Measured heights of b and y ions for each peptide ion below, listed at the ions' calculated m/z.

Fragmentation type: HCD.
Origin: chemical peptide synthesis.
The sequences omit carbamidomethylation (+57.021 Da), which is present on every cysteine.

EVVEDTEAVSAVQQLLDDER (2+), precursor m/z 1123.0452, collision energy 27
175.119	10	y1
229.118	21	b2
304.162	19	y2
328.187	10	b3
419.188	13	y3
457.229	7	b4
534.215	27	y4
572.256	4	b5
647.299	24	y5
673.304	12	b6
760.384	20	y6
802.346	11	b7
873.384	35	b8
888.442	18	y7
972.452	20	b9
1016.501	41	y8
1059.484	5	b10
1115.569	30	y9
1186.606	28	y10
1273.638	100	y11
1372.707	33	y12
1443.744	28	y13
1572.786	13	y14
1673.834	5	y15
1788.861	7	y16

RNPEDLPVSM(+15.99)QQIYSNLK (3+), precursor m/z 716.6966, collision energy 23
147.113	8	y1
260.197	6	y2
271.151	4	b2
306.640	1	b5^2+
363.182	8	b6^2+
374.240	7	y3
411.709	35	b7^2+
433.243	3	y7^2+
461.272	23	y4
497.272	5	y8^2+
504.759	8	b9^2+
570.790	12	y9^2+
578.277	3	b10^2+
612.274	25	b5
614.306	36	y10^2+
624.335	51	y5
642.306	8	b11^2+
706.335	31	b12^2+
712.366	48	y12^2+
725.358	100	b6
737.419	38	y6
762.877	27	b13^2+
768.908	4	y13^2+
844.409	10	b14^2+
865.478	25	y7
887.925	2	b15^2+
921.479	58	b8
939.469	2	y16^2+
944.947	4	b16^2+
993.536	23	y8
1001.489	6	b17^2+
1008.511	15	b9
1140.572	9	y9
1155.546	8	b10
1227.604	23	y10
1283.605	3	b11
1326.672	4	y11
1411.663	1	b12
1423.725	3	y12

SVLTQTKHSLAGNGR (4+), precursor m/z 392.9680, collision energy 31
175.119	41	y1
187.108	39	b2
232.140	9	y2
390.211	5	y11^3+
403.205	53	y4
406.212	32	y8^2+
423.893	14	y12^3+
448.253	5	b8^2+
461.588	10	y13^3+
470.260	13	y9^2+
474.242	100	y5
520.783	26	y10^2+
548.311	4	b10^2+
584.813	17	y11^2+
587.326	42	y6
635.337	47	y12^2+
674.358	52	y7
811.417	36	y8
939.512	5	y9

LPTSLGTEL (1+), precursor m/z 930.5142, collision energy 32
211.144	36	b2
261.145	5	y2
312.192	27	b3
362.192	7	y3
399.224	100	b4
419.214	7	y4
512.308	36	b5
532.298	17	y5
569.329	24	b6
619.330	12	y6
670.377	20	b7
799.420	41	b8
817.430	50	y8

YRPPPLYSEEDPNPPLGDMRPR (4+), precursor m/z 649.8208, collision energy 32
175.119	3	y1
257.642	7	b4^2+
272.172	2	y2
280.160	8	y4^2+
306.169	6	b5^2+
314.504	1	y8^3+
320.172	14	b2
346.855	2	y9^3+
362.711	1	b6^2+
366.185	1	y6^2+
417.221	13	y11^3+
417.224	13	b3
422.727	1	y7^2+
444.242	4	b7^2+
471.253	9	y8^2+
487.758	5	b8^2+
514.277	1	b4
519.779	56	y9^2+
552.280	3	b9^2+
559.313	12	y4
576.801	8	y10^2+
616.801	5	b10^2+
625.327	100	y11^2+
674.314	3	b11^2+
682.841	9	y12^2+
724.414	33	b6
731.362	1	y6
747.362	12	y13^2+
811.883	6	y14^2+
828.389	1	b14^2+
844.446	1	y7
855.399	15	y15^2+
887.477	11	b7
933.457	1	b16^2+
936.931	5	y16^2+
941.499	3	y8
974.509	3	b8
993.473	1	y17^2+
1038.551	3	y9
1103.552	2	b9
1232.595	1	b10
1347.622	6	b11

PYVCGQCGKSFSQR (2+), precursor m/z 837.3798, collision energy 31
175.119	16	y1
261.123	100	b2
303.178	7	y2
360.192	35	b3
390.210	15	y3
485.232	2	y8^2+
520.222	14	b4
537.278	12	y4
549.261	4	y9^2+
577.244	4	b5
577.772	11	y10^2+
624.310	39	y5
657.788	56	y11^2+
705.302	11	b6
707.322	94	y12^2+
750.324	2	b13^2+
752.405	8	y6
788.853	55	y13^2+
809.426	32	y7
865.333	4	b7
969.457	45	y8
1050.450	7	b9
1097.516	14	y9
1137.482	8	b10
1154.537	69	y10
1284.550	5	b11
1314.568	84	y11
1371.582	2	b12
1413.636	32	y12
1499.641	4	b13
1576.699	8	y13

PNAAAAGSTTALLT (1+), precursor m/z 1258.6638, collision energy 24
283.140	3	b3
354.177	4	b4
425.214	8	b5
496.251	13	b6
553.273	7	b7
640.305	11	b8
741.353	12	b9
763.420	5	y8
834.457	7	y9
842.400	16	b10
905.494	4	y10
913.437	37	b11
976.531	2	y11
1026.521	80	b12
1139.605	100	b13

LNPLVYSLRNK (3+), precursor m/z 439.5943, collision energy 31
147.113	22	y1
228.134	35	b2
261.156	8	y2
325.187	12	b3
390.722	9	y6^2+
440.256	100	y7^2+
496.798	19	y8^2+
545.324	94	y9^2+
602.346	12	y10^2+
617.373	26	y5
780.436	64	y6
879.505	58	y7
992.589	19	y8